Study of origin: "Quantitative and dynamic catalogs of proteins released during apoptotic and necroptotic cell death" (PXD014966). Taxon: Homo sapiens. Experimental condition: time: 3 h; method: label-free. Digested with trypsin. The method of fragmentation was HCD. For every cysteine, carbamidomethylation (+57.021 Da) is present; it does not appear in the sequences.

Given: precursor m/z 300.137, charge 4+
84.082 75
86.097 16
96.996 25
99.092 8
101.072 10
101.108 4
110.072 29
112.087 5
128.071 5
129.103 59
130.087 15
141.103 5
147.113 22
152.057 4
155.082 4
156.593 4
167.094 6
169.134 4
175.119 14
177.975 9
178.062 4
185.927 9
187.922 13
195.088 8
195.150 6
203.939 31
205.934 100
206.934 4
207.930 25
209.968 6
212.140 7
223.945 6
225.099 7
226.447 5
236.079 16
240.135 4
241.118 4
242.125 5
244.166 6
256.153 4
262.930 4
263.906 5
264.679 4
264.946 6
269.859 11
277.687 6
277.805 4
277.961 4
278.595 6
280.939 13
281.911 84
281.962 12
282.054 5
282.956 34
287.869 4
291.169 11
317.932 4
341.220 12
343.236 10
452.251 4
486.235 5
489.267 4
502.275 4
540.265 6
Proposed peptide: GHDGPGHGGGGHR
Confidence in the match: fairly high, 90%
Mods: none; Molecular formula: C47H68N22O16; Matched intensity: 10%; Cleavages seen: 7 of 12; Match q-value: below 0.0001; Organism: Homo sapiens; Observed mass: 1196.519 Da
Peaks accounted for:
84.082 75 ?
86.097 16 ?
96.996 25 ?
99.092 8 ?
101.072 10 ?
101.108 4 ?
110.072 29 immonium H
112.087 5 immonium R-NH3
128.071 5 ?
129.103 59 ?
130.087 15 ?
141.103 5 ?
147.113 22 ?
152.057 4 ?
155.082 4 ?
156.593 4 y2²⁺
167.094 6 a2
169.134 4 ?
175.119 14 y1
177.975 9 ?
178.062 4 ?
185.927 9 ?
187.922 13 ?
195.088 8 b2
195.150 6 ?
203.939 31 ?
205.934 100 ?
206.934 4 ?
207.930 25 ?
209.968 6 ?
212.140 7 ?
223.945 6 ?
225.099 7 ?
226.447 5 y7³⁺
236.079 16 ?
240.135 4 ?
241.118 4 ?
242.125 5 y5²⁺
244.166 6 ?
256.153 4 ?
262.930 4 ?
263.906 5 ?
264.679 4 ?
264.946 6 ?
269.859 11 ?
277.687 6 ?
277.805 4 y9³⁺
277.961 4 ?
278.595 6 ?
280.939 13 ?
281.911 84 ?
281.962 12 ?
282.054 5 ?
282.956 34 ?
287.869 4 ?
291.169 11 ?
317.932 4 ?
341.220 12 ?
343.236 10 ?
452.251 4 ?
486.235 5 ?
489.267 4 ?
502.275 4 ?
540.265 6 y6